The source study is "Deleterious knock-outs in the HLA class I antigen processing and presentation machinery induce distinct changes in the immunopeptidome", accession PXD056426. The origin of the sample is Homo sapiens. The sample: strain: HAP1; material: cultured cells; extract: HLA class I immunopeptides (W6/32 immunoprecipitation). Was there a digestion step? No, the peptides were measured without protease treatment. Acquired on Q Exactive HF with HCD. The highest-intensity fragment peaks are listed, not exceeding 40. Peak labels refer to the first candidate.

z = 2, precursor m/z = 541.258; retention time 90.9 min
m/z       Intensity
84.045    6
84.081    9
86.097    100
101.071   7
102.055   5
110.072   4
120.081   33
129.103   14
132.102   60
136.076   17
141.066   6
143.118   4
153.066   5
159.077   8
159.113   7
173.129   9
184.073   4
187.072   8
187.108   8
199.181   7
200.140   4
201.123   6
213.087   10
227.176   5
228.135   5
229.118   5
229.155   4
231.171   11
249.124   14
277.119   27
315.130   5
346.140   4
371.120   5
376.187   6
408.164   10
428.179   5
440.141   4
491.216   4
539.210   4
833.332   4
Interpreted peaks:
  132.102 y1
  231.171 y2
  277.119 b2
  376.187 b3
  491.216 b4
  833.332 b8-H2O
  249.124 a2
  141.066 GT-H2O internal
  159.077 GT internal
  159.113 SV-CO internal
  187.108 SV internal
  201.123 EV-CO internal
  229.118 EV internal
  84.045 immonium E-H2O
  86.097 immonium L/I
  102.055 immonium E
  120.081 immonium F
Proposed peptide: FEVDDGTSVL (confidence 99%)
PTMs: none; Formula: C47H72N10O19; Explained intensity: 67%; Cleavages seen: 5 of 9; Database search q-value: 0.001; Taxon: Homo sapiens; Precursor neutral mass: 1080.501 Da; Order not shown by the fragments: F1-E2, D5-S8